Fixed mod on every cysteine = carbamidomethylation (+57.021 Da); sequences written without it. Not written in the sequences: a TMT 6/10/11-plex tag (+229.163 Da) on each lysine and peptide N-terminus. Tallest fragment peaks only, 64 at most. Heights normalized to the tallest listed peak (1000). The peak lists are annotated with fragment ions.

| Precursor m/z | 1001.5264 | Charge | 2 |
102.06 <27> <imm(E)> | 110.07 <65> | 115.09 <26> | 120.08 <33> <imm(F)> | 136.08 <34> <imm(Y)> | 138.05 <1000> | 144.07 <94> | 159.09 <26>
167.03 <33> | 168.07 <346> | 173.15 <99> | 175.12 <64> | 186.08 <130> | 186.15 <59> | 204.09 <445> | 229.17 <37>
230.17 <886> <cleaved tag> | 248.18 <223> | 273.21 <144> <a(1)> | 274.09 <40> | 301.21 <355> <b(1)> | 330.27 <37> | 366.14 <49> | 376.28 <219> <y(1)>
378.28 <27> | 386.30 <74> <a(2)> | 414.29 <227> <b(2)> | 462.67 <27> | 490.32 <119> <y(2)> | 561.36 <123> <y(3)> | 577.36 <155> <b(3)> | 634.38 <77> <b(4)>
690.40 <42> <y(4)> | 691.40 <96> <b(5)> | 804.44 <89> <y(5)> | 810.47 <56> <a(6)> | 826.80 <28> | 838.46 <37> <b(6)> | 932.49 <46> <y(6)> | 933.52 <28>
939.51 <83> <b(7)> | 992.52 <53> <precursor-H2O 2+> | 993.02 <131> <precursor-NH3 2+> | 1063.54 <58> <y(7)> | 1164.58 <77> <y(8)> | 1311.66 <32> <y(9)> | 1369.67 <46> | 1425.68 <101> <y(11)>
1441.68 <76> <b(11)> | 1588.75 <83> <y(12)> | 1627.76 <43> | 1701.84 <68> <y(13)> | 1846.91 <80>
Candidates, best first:
1) ALYGGFTMQNEANK | 99%
Modified residues: only the fixed ones
Chemical formula: C83[13C]8H142N20[15N]2O26S
Calculated mass: 2001.0395 Da
Explained intensity: 54%
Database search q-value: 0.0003
Stretches of unproven order: none

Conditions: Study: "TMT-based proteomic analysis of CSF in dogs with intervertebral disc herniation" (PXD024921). The sample was sourced from Canis lupus familiaris. Conditions of this sample: material: cerebrospinal fluid; multiplexed groups: intervertebral disc herniation and healthy control, with pooled internal standard. The digestion used trypsin. Instrument = Q Exactive Plus.